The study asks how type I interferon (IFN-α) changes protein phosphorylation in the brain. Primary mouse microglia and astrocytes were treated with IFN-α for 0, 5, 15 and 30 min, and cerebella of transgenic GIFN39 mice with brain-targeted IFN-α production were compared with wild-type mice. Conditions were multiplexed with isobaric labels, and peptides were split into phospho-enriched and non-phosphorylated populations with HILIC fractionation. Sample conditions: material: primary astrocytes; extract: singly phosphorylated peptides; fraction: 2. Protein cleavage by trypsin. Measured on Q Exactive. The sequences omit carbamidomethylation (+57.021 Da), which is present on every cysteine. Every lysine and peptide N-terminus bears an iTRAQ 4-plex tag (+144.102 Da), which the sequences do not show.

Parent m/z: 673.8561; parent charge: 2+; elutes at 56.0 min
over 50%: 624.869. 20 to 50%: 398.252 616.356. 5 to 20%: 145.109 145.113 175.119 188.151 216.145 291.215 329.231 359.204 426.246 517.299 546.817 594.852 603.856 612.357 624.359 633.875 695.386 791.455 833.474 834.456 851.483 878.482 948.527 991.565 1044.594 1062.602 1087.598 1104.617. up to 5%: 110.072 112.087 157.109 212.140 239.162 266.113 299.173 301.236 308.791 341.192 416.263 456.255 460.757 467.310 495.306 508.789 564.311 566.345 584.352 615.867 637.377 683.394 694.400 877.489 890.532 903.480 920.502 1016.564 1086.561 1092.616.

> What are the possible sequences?
ALS[Phospho]PAAPRPSR (99%)

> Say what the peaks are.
[(112.087, "immonium R-17"), (145.109, "cleaved tag"), (157.109, "y1-18"), (175.119, "y1"), (188.151, "a1"), (216.145, "b1"), (301.236, "a2"), (329.231, "b2"), (341.192, "y3-18"), (359.204, "y3"), (398.252, "b3-98"), (426.246, "y8^2"), (460.757, "y9-98^2"), (495.306, "b4-98"), (517.299, "y10-98^2"), (566.345, "b5-98"), (612.357, "y5"), (624.869, "precursor-98^2"), (637.377, "b6-98"), (683.394, "y6"), (833.474, "y8-18"), (834.456, "y8-17"), (851.483, "y8"), (890.532, "b8-98"), (920.502, "y9-98")]

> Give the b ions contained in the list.
b1 and b2.

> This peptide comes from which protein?
GAS2-like protein 1 (Gas2l1, Q8JZP9), residues 480 to 490.

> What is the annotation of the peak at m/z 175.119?
m/z 175.119, ion y1, the last residue (R), charge 1+.

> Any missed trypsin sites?
None were missed.